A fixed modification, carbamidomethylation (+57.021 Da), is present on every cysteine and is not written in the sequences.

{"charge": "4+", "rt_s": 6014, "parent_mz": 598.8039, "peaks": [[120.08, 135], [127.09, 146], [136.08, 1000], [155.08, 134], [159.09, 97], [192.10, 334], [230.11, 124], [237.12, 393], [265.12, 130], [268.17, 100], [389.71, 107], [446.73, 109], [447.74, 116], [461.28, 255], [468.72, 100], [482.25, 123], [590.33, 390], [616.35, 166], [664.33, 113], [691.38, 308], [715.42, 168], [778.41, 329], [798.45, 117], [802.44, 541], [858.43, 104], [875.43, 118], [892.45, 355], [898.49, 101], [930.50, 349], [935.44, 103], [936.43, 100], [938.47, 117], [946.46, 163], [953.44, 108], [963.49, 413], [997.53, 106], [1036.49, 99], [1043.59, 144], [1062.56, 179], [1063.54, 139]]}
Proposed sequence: YTQVWSHDVTIVANSTEASRK [90%]
Modifications: none
Theoretical neutral mass: 2391.1819 Da
Precursor error: +1.9 ppm
Intensity explained: 57%
Assigned peaks: y4 (461.28), y5 (590.33), y6 (691.38), y7 (778.41), y7++ (389.71), y8 (892.45), y8++ (446.73), y9 (963.49), y9++ (482.25), y10 (1062.56), b2 (265.12), y8-NH3 (875.43), y9-NH3 (946.46), b19-H2O++ (1036.49), a2 (237.12), internal-TQ (230.11), immonium Y (136.08), immonium W (159.09)

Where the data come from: For digestion, trypsin was used. Spectra from Orbitrap Fusion, fragmentation method HCD.